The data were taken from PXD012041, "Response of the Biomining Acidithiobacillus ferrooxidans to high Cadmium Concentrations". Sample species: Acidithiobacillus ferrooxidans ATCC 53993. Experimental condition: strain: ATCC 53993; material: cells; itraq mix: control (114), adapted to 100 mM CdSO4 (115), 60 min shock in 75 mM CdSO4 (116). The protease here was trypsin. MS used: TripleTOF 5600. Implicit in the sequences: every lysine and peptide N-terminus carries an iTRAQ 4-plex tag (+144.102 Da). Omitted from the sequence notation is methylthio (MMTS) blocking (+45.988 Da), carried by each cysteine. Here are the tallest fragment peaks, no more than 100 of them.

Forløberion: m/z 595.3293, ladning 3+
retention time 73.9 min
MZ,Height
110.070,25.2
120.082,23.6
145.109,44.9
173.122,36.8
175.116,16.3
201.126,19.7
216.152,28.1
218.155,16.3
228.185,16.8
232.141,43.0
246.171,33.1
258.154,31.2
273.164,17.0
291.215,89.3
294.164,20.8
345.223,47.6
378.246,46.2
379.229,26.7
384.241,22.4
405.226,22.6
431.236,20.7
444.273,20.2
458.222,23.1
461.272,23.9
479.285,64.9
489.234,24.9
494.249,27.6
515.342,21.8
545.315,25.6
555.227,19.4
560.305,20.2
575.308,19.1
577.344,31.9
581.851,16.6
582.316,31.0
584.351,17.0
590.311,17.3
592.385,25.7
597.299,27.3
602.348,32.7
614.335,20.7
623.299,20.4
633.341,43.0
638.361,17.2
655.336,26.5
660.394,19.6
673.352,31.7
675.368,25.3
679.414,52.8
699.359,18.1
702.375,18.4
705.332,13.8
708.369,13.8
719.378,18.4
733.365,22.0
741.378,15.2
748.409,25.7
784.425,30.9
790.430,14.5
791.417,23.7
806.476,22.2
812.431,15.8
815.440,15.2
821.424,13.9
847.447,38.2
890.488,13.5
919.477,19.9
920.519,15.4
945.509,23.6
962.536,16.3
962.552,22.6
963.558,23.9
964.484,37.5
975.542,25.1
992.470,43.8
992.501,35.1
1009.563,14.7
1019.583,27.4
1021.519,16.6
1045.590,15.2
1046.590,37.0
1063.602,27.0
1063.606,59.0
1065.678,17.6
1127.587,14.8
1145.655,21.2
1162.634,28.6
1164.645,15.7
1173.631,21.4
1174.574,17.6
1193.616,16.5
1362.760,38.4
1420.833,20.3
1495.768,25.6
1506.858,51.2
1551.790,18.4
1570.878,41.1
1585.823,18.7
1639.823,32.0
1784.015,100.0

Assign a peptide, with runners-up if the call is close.
SFDRVNEISITSK
Assignment confidence: 99%
Next best: none found

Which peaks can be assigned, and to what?
y1 291.215, y2 378.246, y3 479.285, y4 592.385, y5 679.414, y7 2+ 461.272, b1 232.141, b7 992.501, b9-H2O 1174.574, imm. F 120.082, cleaved tag 145.109

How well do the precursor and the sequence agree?
The m/z calculates to 595.3313, so the error is -3.3 ppm.

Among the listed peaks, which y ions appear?
y1, y2, y3, y4, y5 and y7.

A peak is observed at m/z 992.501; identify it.
m/z 992.501: b7, the first 7 residues (SFDRVNE), charge 1+.

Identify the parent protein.
Inositol-1-monophosphatase (DN052_04315, A0A2W1KSS2), residues 23 to 35.